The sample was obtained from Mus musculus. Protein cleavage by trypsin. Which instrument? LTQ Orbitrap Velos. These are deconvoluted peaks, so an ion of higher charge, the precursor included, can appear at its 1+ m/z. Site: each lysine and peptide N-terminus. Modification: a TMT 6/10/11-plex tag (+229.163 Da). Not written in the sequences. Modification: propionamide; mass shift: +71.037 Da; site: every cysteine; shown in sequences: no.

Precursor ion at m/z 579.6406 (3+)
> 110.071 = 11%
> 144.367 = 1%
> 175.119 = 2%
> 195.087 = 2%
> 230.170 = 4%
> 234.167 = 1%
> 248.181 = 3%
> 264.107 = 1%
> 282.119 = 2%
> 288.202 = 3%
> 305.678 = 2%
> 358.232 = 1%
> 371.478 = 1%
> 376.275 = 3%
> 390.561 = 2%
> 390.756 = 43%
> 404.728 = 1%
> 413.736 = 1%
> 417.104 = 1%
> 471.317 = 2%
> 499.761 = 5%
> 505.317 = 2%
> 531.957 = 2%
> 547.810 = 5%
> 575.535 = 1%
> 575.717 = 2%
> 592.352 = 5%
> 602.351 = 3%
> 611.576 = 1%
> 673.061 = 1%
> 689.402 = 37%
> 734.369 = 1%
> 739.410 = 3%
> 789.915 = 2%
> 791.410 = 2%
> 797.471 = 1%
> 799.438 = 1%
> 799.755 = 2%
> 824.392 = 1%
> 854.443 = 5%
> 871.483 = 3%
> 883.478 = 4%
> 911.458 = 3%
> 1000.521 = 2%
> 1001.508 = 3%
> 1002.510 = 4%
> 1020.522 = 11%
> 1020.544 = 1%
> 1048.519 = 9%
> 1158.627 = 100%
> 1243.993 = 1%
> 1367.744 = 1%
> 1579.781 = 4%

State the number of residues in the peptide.
The peptide is 11 residues long.

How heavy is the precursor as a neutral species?
The neutral mass is 1735.900 Da, from (m/z − 1.00728) × 3.

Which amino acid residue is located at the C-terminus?
It is lysine (K).

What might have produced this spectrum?
QLMHN[+0.9840]GHPSEK, near certain, 99%

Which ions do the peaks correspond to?
- 689.402: y4
- 1020.522: a7
- 110.071: imm H
- 1048.519: b7
- 592.352: y3
- 854.443: b5
- 499.761: y7++
- 230.170: whole tag
- 883.478: y6
- 911.458: b6
- 602.351: b3
- 739.410: b4
- 376.275: y1
- 471.317: b2
- 505.317: y2
- 413.736: y5++
- 358.232: b1
- 404.728: y5-H2O++

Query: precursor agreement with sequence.
m/z (calc) = 579.6433; error = -4.7 ppm.

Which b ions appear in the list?
b1, b2, b3, b4, b5, b6 and b7.

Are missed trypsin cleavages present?
No site was missed.